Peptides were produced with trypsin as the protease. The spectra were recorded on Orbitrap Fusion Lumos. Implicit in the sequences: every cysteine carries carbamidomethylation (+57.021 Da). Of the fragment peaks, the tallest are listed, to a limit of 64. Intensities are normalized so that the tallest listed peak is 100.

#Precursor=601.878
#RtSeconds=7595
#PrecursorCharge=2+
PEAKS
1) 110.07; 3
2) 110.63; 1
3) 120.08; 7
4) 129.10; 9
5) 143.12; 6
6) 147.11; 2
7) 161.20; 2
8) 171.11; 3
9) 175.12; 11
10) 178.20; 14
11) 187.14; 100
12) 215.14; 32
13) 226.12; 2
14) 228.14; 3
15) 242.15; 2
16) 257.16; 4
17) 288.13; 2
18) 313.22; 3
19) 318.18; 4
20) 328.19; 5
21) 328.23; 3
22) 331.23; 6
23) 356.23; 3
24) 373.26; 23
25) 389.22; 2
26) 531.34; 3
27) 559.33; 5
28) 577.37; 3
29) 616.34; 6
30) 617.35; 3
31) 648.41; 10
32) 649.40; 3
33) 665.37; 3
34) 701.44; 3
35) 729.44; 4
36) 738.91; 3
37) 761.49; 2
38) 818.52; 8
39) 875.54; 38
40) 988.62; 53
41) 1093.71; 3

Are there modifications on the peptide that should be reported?
None to report.

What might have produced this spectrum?
TILGGIAFVAIK
Confidence: high, 99%

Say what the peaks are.
immonium F 120.08
y1-H2O 129.10
internal-LG-CO 143.12
y1 147.11
internal-LG 171.11
a2 187.14
b2 215.14
internal-LGG 228.14
internal-GIA 242.15
y3-H2O 313.22
internal-AFV 318.18
b3 328.23
y3 331.23
internal-GIAF 389.22
y5 577.37
y6 648.41
y7 761.49
y8 818.52
y9 875.54
y10 988.62